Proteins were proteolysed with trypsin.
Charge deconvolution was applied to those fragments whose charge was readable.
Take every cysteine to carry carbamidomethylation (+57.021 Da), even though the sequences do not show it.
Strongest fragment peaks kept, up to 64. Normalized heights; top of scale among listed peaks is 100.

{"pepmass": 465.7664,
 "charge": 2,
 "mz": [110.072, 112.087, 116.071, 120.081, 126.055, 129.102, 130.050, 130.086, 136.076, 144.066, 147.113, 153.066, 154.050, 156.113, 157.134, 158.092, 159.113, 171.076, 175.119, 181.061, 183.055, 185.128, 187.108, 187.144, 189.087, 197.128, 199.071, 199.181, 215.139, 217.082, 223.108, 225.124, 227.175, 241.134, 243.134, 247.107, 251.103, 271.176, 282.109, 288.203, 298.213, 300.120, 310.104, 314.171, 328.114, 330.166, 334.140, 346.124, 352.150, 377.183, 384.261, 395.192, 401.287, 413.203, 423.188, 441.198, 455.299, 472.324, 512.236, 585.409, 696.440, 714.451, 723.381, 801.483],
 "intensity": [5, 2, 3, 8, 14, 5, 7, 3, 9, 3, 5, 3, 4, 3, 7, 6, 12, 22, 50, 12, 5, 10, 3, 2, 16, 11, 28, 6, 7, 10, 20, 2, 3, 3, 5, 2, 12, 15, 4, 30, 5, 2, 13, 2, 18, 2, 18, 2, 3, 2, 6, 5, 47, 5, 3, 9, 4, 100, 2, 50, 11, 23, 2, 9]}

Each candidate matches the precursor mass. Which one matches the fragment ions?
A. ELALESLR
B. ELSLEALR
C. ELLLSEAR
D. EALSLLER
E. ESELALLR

E, which is ESELALLR. Series b and y, matched ions: 5 for A, 5 for B, 3 for C, 3 for D and 9 for E.

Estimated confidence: very strong
Explained peaks: 175.119: y1, 288.203: y2, 401.287: y3, 472.324: y4, 585.409: y5, 714.451: y6, 801.483: y7, 217.082: b2, 346.124: b3, 158.092: y1-NH3, 271.176: y2-NH3, 384.261: y3-NH3, 455.299: y4-NH3, 696.440: y6-H2O, 199.071: b2-H2O, 328.114: b3-H2O, 441.198: b4-H2O, 512.236: b5-H2O, 189.087: a2, 157.134: int(LA-CO), 185.128: int(LA), 199.181: int(LL-CO), 215.139: int(EL-CO), 225.124: int(EL-H2O), 227.175: int(LL), 243.134: int(EL), 298.213: int(LAL), 314.171: int(ELA), 330.166: int(SEL), 112.087: imm(R-NH3)